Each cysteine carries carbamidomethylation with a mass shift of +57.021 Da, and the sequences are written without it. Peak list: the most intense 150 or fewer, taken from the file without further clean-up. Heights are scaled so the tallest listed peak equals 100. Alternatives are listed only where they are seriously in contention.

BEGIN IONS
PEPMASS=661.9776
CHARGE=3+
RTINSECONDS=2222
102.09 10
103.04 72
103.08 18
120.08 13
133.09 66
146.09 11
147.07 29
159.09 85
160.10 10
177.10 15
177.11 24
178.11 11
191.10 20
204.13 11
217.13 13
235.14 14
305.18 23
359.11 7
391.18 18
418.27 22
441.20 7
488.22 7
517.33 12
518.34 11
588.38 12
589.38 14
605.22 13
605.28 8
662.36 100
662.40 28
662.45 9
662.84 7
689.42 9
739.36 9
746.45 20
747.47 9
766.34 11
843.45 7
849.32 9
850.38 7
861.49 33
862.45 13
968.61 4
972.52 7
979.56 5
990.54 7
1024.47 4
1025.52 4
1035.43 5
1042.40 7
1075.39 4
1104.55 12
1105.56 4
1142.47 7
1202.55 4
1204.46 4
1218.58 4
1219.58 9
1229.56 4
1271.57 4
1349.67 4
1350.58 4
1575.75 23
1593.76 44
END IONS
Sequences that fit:
1) GFWPFMNDQDGTAVLTGK | 99%
Formula: C90H130N22O27S
Calculated mass: 1982.9196 Da
Bond coverage: 13 of 17
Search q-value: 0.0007
Residues whose order the peaks leave open: G1-W3, D8-Q9, G17-K18
Annotation:
m/z 204.13: y2+ +GK
m/z 305.18: y3+ +T
m/z 418.27: y4+ +L
m/z 517.33: y5+ +V
m/z 588.38: y6+ +A
m/z 689.42: y7+ +T
m/z 746.45: y8+ +G
m/z 861.49: y9+ +D
m/z 1104.55: y11+ +DQ
m/z 1218.58: y12+ +N
m/z 1349.67: y13+ +M
m/z 1593.76: y15+ +PF
m/z 391.18: b3+ +GFW
m/z 488.22: b4+ +P
m/z 766.34: b6+ +FM
m/z 843.45: y9-H2O+
m/z 972.52: y10-NH3+
m/z 1575.75: y15-H2O+
m/z 177.10: a2+
m/z 159.09: imm W
m/z 160.10: imm W M+1
m/z 1105.56: y11+ M+1

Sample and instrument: Sample origin: Opisthorchis viverrini. The proteins underwent trypsin digestion. Run on TripleTOF 6600.